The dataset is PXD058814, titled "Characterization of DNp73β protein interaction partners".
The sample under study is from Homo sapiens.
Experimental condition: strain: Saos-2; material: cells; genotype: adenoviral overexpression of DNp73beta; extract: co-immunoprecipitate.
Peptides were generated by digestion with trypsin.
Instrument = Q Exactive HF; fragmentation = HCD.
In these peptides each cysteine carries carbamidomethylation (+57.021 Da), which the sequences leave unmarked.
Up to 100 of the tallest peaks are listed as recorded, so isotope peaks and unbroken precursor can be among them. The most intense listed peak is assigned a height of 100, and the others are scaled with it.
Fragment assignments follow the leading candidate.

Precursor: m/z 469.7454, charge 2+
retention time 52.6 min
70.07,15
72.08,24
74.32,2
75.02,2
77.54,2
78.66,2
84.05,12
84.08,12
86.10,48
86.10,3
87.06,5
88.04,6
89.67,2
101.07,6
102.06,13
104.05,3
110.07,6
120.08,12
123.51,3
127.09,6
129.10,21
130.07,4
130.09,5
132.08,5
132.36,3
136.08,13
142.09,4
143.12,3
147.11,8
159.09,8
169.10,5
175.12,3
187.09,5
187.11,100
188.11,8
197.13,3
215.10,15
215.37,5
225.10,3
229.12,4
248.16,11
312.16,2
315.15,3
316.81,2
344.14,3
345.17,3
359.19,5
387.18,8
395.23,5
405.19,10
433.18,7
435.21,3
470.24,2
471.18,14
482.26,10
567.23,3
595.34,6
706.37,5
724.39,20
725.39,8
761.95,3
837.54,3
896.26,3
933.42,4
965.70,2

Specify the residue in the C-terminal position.
K = lysine.

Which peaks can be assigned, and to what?
V immonium 72.08, E-H2O immonium 84.05, K-NH3 immonium 84.08, L/I immonium 86.10, a1 88.04, E immonium 102.06, F immonium 120.08, y1-H2O 129.10, y1-NH3 130.09, y1 147.11, a2 187.11, a2 13C 188.11, b2 215.10, int VE 229.12, y2 248.16, b3 344.14, y3 395.23, y4 482.26, y5 595.34, y6-H2O 706.37, y6 724.39, y6 13C 725.39

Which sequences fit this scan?
DVELSFTK (firm)

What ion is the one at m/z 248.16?
m/z 248.16 = y2; the last 2 residues (TK), charge 1+.

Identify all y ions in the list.
y1, y2, y3, y4, y5 and y6.

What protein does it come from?
Heterogeneous nuclear ribonucleoprotein U-like protein 1 (HNRNPUL1, Q9BUJ2), residues 340 to 347.

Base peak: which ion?
The signal at m/z 187.11 corresponds to a2, namely the first 2 residues (DV), charge 1+, minus CO.